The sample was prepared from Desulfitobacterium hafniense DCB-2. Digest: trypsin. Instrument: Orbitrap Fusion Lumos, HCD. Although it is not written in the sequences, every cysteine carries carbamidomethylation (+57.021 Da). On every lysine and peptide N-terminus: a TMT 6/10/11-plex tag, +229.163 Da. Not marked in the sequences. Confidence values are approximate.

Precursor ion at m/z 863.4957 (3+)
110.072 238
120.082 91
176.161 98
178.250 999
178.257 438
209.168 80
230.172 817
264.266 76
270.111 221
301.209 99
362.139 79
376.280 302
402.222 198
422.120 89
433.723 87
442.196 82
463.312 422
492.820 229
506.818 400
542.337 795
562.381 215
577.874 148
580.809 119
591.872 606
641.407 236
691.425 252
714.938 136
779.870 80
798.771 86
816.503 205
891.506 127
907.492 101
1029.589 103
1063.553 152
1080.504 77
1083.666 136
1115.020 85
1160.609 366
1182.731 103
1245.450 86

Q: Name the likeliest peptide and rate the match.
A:
* GDGKPVAVVFPGDAEEVSK (firm)

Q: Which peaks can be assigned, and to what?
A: 230.172 cleaved tag; 542.337 b7 2+; 591.872 b8 2+; 463.312 y2; 506.818 b6 2+; 1160.609 y9; 376.280 y1; 691.425 y4; 641.407 b9 2+; 270.111 int. PGD; 562.381 y3; 816.503 b4; 402.222 b2; 1063.553 y8; 1083.666 b7; 714.938 b10 2+; 891.506 y6; 580.809 y9 2+; 1182.731 b8; 120.082 immonium F

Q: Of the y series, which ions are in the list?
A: y1, y2, y3, y4, y6, y8 and y9.

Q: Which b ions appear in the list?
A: b2, b4, b6, b7, b8, b9 and b10.

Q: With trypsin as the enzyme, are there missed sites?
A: Count: 0.

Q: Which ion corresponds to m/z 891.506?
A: m/z 891.506 is identified as y6, representing the last 6 residues (AEEVSK), charge 1+.